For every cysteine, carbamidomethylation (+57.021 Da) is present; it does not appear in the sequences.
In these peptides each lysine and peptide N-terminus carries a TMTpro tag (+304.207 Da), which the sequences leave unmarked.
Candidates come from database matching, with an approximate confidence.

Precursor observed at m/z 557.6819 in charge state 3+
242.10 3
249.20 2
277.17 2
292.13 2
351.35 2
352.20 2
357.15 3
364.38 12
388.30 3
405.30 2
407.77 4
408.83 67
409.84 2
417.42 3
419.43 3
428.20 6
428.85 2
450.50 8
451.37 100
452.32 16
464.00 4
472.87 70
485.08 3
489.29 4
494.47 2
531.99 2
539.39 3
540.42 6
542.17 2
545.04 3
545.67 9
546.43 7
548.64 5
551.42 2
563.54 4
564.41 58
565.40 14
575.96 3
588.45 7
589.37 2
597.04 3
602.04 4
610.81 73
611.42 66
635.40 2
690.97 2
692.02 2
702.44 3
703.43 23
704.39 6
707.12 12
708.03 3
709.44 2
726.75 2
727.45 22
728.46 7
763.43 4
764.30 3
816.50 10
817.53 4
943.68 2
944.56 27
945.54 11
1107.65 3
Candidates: {"ALVDLQYIK": "99%"}
PTMs: only the fixed ones; Molecular formula: C66[13C]14H133N13[15N]4O20; Theoretical neutral mass: 1670.0264 Da; Error: -1.5 ppm; Backbone bonds with an ion: 7 of 8; Source protein: Metal transporter CNNM4 (CNNM4, Q6P4Q7); Protein positions: 702-710; Protein's organism: Homo sapiens
Fragment annotation: {"y3++": 364.38, "b5++": 408.83, "y4++": 428.20, "y1": 451.37, "y1 isotope": 452.32, "b6++": 472.87, "b2": 489.29, "b7-H2O++ or b7-NH3++": 545.67, "y2": 564.41, "y2 isotope": 565.40, "b3": 588.45, "b3 isotope": 589.37, "b8++": 610.81, "b4": 703.43, "b4 isotope": 704.39, "y3-H2O": 709.44, "y3": 727.45, "y3 isotope": 728.46, "b5": 816.50, "b5 isotope": 817.53, "b6": 944.56, "b6 isotope": 945.54, "b7": 1107.65}

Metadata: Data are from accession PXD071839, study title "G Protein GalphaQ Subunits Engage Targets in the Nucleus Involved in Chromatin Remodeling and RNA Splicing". Source organism: Homo sapiens. Conditions of this sample: strain: HEK293A; material: cells; extract: streptavidin pulldown of biotinylated proteins; multiplexed conditions: Galphaq(Q209L)-TurboID, Galphaq(wild type)-TurboID, TurboID-CaaX control. Digestion was done with trypsin. Instrument = Orbitrap Fusion; fragmentation = CID. Fragment tolerance: 0.5 m/z.